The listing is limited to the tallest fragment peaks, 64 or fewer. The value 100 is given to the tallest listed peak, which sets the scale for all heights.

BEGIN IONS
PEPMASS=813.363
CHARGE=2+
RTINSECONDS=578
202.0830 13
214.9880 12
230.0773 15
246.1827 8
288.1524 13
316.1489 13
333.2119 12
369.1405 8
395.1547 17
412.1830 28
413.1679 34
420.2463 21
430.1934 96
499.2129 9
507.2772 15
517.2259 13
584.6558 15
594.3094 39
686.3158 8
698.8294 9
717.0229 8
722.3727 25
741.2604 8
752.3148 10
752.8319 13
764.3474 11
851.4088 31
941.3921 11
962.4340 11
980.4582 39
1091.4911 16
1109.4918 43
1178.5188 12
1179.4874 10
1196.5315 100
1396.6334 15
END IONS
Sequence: NDK[+72.0211]SEEEQSSSSVK
Assignment confidence: 0.75
Next best: none of these 0.25
Assignments: 202.0830 [a2] | 230.0773 [b2] | 246.1827 [y2] | 316.1489 [int DK[+72.0211]] | 333.2119 [y3] | 412.1830 [b3-H2O] | 413.1679 [b3-NH3] | 420.2463 [y4] | 430.1934 [b3] | 499.2129 [b4-H2O] | 507.2772 [y5] | 517.2259 [b4] | 594.3094 [y6] | 698.8294 [y12++] | 722.3727 [y7] | 851.4088 [y8] | 962.4340 [y9-H2O] | 980.4582 [y9] | 1091.4911 [y10-H2O] | 1109.4918 [y10] | 1178.5188 [y11-H2O] | 1179.4874 [y11-NH3] | 1196.5315 [y11] | 1396.6334 [y12]

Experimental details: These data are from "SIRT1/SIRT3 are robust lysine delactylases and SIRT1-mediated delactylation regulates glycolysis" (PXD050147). organism=Homo sapiens. Enzymatic digestion was performed using trypsin. Mass spectrometer: Q Exactive HF. Fragmentation method: HCD.